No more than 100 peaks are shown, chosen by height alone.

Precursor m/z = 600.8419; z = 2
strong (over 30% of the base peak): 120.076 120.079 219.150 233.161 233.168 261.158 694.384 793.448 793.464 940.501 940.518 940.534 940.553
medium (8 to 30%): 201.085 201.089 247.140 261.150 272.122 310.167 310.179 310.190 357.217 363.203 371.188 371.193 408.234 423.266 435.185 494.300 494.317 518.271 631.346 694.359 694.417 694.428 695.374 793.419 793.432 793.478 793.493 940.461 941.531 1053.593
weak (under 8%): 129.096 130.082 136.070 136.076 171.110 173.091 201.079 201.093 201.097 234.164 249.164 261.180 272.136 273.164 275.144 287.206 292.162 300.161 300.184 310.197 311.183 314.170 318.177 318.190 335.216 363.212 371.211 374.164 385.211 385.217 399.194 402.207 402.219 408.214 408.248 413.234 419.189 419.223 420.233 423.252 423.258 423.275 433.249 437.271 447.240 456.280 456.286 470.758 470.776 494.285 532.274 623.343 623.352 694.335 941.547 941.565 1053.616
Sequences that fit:
  FLFVAEAIYK | almost certain
Modifications: none
Calculated mass: 1199.6590 Da
Error: +8.5 ppm
Backbone bonds with an ion: 8 of 9
Protein: Ribulose bisphosphate carboxylase large chain (rbcL, P00877)
Taxon: Chlamydomonas reinhardtii
Order taken from the database: Y9-K10
Fragment matches:
120.079,immonium F
136.076,immonium Y
233.168,a2
261.158,b2
310.179,y2
311.183,y2 isotope
371.193,internal VAEA
385.211,internal AEAI
408.234,b3
423.258,y3
470.758,y8++
494.300,y4
623.343,y5
694.384,y6
793.448,y7
940.518,y8
1053.593,y9

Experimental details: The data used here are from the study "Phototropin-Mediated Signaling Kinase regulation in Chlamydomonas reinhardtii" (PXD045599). The biological source of the sample is Chlamydomonas reinhardtii. Digested with trypsin. For these measurements the instrument was TripleTOF 5600.